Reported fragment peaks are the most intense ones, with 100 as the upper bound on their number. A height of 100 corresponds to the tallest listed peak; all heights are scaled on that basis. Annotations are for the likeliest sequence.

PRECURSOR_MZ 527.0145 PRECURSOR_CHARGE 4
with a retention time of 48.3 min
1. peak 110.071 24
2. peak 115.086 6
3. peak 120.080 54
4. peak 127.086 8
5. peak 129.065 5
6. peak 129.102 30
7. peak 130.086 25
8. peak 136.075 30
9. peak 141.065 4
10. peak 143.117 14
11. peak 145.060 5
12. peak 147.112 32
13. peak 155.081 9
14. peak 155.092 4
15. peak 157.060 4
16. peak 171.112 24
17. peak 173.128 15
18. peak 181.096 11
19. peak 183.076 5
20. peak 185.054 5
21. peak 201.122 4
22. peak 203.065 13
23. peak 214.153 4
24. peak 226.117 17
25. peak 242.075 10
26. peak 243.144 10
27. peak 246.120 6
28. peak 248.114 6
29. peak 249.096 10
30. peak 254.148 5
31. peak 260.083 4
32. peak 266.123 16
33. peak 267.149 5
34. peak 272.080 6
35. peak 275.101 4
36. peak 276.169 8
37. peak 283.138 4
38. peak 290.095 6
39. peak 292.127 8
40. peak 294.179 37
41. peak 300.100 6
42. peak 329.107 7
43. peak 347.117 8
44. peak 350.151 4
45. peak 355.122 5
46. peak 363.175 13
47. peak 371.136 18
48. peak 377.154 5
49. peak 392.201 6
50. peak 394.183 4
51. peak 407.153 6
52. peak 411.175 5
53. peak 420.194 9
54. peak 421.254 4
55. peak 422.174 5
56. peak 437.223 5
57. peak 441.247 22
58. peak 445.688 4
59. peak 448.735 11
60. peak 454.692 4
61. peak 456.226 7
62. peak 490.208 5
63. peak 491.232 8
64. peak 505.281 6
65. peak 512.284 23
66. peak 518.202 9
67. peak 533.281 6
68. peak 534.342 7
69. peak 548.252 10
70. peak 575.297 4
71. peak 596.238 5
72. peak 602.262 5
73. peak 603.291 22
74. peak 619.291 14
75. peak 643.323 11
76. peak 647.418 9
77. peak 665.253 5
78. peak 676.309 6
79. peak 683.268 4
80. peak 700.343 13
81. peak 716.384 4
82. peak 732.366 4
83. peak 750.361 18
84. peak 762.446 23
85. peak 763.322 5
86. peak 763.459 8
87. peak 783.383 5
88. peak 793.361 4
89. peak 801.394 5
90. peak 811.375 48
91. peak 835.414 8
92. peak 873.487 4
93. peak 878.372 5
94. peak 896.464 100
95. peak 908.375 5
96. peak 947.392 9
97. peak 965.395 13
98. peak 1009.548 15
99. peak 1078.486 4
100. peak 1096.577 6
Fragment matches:
y1+: 147.112
y2+: 294.179
y3+: 441.247
y4+: 512.284
y5+: 643.323
y6+: 700.343
y7+: 801.394
b2+: 171.112
b5+: 533.281
b11+: 1078.486
y1-H2O+: 129.102
y1-NH3+: 130.086
y2-H2O+: 276.169
y7-H2O+: 783.383
y8-H2O+: 896.464
y8-H2O++: 448.735
y9-H2O+: 1009.548
y9-H2O++: 505.281
y10-H2O+: 1096.577
a2+: 143.117
int(GP-CO): 127.086
int(AG): 129.065
int(GS): 145.060
int(GP): 155.081
int(SL-CO): 173.128
int(SD-H2O): 185.054
int(SL): 201.122
int(SD): 203.065
int(PQ): 226.117
int(QH): 266.123
int(GPQ): 283.138
int(SDS): 290.095
int(GSDS): 347.117
int(MAF): 350.151
int(PQH): 363.175
int(QHQ): 394.183
int(GPQH): 420.194
int(PQHQ): 491.232
int(PQHQAG): 619.291
immonium H: 110.071
immonium F: 120.080
Possible sequences:
#1 IGPQHQAGSDSLLTGMAFFK	99%
Chemical formula: C94H145N25O28S
Mass error: -5.8 ppm
Protein: CCR4-NOT transcription complex subunit 7 (CNOT7, Q9UIV1)
Position in protein: 221-240
Taxon: Homo sapiens
Measured neutral mass: 2104.029 Da
Order not fixed by the main ion series: I1-G2, P3-H5, Q6-S11

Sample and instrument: In terms of species, the sample is from Homo sapiens. The peptides come from proteins digested with trypsin. Method used for fragmentation: HCD.